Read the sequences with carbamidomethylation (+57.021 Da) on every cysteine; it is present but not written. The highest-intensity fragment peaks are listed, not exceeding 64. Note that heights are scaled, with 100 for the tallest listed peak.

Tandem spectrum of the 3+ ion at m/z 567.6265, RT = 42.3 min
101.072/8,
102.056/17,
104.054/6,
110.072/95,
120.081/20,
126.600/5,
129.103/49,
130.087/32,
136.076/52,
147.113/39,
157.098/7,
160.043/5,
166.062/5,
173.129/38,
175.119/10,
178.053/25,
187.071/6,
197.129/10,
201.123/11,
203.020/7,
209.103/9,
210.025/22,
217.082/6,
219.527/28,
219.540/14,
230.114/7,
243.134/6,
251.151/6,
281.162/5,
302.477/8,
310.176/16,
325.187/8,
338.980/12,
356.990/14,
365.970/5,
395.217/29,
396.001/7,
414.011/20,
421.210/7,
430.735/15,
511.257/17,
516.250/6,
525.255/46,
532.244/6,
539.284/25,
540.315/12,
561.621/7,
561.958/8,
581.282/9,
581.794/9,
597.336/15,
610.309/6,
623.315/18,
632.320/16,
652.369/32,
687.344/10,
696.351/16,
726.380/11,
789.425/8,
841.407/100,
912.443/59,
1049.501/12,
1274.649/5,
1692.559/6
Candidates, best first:
1) [Formyl]-RLLEGEDAHLTQYK, probability 0.80
2) something else, probability 0.20
Measured neutral mass: 1699.858 Da
Fragment ions: Imm-Q 101.072, Imm-E 102.056, Imm-H 110.072, y1-18 129.103, y1-17 130.087, Imm-Y 136.076, y1 147.113, internal EG 187.071, internal AH 209.103, internal TQ 230.114, internal LE 243.134, internal HL 251.151, b2-17 281.162, y2 310.176, y6^2 395.217, b7^2 421.210, y7^2 430.735, b9-18^2 516.250, b9^2 525.255, y4 539.284, b4 540.315, precursor-18^3 561.621, precursor-18^3 13C 561.958, y10^2 581.282, b10^2 581.794, b5 597.336, b11-18^2 623.315, b11^2 632.320, y5 652.369, b12-18^2 687.344, b12^2 696.351, b6 726.380, y6 789.425, b7 841.407, b8 912.443, b9 1049.501

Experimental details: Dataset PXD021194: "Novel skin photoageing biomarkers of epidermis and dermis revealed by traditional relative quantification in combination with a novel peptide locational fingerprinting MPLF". Taxon: Homo sapiens. Sample details: material: skin epidermis. Proteins were cut into peptides with trypsin. Acquisition: HCD on Q Exactive.